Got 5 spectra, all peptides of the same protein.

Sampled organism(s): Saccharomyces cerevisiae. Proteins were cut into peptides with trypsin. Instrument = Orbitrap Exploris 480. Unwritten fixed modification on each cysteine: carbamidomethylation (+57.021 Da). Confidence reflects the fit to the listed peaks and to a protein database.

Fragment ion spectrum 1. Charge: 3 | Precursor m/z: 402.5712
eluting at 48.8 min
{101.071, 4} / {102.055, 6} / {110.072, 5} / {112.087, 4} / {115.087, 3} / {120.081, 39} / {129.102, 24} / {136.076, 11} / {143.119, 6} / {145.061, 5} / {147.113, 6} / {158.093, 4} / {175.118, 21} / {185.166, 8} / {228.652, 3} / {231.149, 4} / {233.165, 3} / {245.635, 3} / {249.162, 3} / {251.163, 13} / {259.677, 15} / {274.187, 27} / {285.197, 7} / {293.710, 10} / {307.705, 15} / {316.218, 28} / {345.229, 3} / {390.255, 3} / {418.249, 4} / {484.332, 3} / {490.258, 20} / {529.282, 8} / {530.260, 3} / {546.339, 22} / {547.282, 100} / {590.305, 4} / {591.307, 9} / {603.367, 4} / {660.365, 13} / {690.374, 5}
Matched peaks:
102.055: E immonium
112.087: R-NH3 immonium
120.081: F immonium
129.102: b2^2
145.061: internal GS
158.093: y1-NH3
175.118: y1
245.635: y4^2
274.187: y2
490.258: y4
530.260: y5-NH3
546.339: b5
547.282: y5
660.365: y6
Leading candidate: KKAAFLGSEVR (prob. 0.99)

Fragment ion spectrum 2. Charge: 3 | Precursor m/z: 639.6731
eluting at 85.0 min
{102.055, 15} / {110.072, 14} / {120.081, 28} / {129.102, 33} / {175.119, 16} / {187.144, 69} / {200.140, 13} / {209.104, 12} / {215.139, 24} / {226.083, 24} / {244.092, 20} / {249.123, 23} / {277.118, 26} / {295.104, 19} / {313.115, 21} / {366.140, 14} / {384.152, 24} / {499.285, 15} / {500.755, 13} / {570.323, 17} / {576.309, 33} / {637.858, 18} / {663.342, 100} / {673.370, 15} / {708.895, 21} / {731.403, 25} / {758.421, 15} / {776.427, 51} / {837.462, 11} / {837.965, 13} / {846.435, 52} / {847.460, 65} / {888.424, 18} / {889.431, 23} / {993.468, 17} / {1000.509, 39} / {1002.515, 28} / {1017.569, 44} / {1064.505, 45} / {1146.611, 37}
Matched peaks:
102.055: a1
175.119: y1
200.140: internal AK
226.083: b2-H2O
244.092: b2
313.115: b3-H2O
384.152: b4-H2O
576.309: y5
637.858: y12^2
663.342: y6
673.370: y13^2
708.895: y14^2
758.421: y15^2
776.427: y7
837.462: y17^2
837.965: y17^2 iso1
847.460: y8
1017.569: y10
1146.611: y11
Leading candidate: ENSAVAAKEGLALSSNISR (prob. 0.99)

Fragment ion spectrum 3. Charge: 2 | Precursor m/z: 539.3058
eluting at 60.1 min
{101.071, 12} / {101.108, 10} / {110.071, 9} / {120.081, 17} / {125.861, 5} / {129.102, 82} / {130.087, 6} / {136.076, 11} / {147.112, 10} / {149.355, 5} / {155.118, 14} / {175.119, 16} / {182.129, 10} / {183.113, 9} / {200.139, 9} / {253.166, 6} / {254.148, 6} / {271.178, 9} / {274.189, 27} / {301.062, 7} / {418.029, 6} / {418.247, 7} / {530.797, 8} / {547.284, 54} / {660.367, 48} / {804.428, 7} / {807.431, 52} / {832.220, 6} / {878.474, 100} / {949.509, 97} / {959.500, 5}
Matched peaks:
101.108: a1
120.081: F immonium
175.119: y1
182.129: b2-H2O
183.113: b2-NH3
200.139: b2
253.166: b3-H2O
254.148: b3-NH3
271.178: b3
274.189: y2
418.247: b4
530.797: precursor-NH3^2
547.284: y5
660.367: y6
804.428: b8
807.431: y7
878.474: y8
949.509: y9
Leading candidate: KAAFLGSEVR (prob. 0.99)

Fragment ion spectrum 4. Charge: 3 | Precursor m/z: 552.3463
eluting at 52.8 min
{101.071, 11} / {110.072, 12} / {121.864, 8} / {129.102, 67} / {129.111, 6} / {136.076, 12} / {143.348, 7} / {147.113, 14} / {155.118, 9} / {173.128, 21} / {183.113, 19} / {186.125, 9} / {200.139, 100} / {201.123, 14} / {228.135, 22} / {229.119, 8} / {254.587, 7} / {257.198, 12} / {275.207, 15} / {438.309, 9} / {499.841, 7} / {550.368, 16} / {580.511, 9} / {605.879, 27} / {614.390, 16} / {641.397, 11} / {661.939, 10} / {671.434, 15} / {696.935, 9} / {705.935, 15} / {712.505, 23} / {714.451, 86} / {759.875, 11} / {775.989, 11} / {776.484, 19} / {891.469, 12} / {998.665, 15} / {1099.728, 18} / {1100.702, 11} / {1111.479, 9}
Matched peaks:
101.071: Q immonium
129.102: y1-H2O
147.113: y1
173.128: internal LS-CO
183.113: internal LS-H2O
200.139: a2
201.123: internal LS
228.135: b2
257.198: y2-H2O
275.207: y2
438.309: internal KPVL
499.841: y9^2
550.368: y10^2
605.879: y11-NH3^2
614.390: y11^2
661.939: y12-H2O^2
705.935: y13-NH3^2
712.505: y6
714.451: y13^2
998.665: y9
1099.728: y10
Leading candidate: NLSLQTGTKPVLKKK (prob. 0.99)

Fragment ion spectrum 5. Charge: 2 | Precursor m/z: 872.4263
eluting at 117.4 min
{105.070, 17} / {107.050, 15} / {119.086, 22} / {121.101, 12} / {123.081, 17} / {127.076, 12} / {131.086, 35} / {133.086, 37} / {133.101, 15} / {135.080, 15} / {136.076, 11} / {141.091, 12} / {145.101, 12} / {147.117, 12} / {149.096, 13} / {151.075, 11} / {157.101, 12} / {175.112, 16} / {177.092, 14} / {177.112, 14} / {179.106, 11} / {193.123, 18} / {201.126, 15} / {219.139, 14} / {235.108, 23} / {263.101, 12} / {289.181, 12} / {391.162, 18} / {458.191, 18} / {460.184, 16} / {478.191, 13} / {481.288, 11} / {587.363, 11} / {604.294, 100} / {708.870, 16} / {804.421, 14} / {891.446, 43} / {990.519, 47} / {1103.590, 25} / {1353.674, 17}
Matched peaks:
136.076: Y immonium
235.108: a2
263.101: b2
391.162: b3
458.191: internal PGSTD
460.184: b4-H2O
478.191: b4
604.294: y6
804.421: y8
891.446: y9
990.519: y10
1103.590: y11
1353.674: y13
Leading candidate: DFQSYIVSSLPGSTDK (prob. 0.99)

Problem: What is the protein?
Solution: Cytochrome b-c1 complex subunit 1, mitochondrial (COR1, P07256).

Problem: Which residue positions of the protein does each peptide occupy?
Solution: ENSAVAAKEGLALSSNISR (81-99), DFQSYIVSSLPGSTDK (100-115), NLSLQTGTKPVLKKK (227-241), KKAAFLGSEVR (240-250), KAAFLGSEVR (241-250).

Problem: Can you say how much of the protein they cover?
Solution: The sequence coverage is 59 of 457 residues, equal to 13%.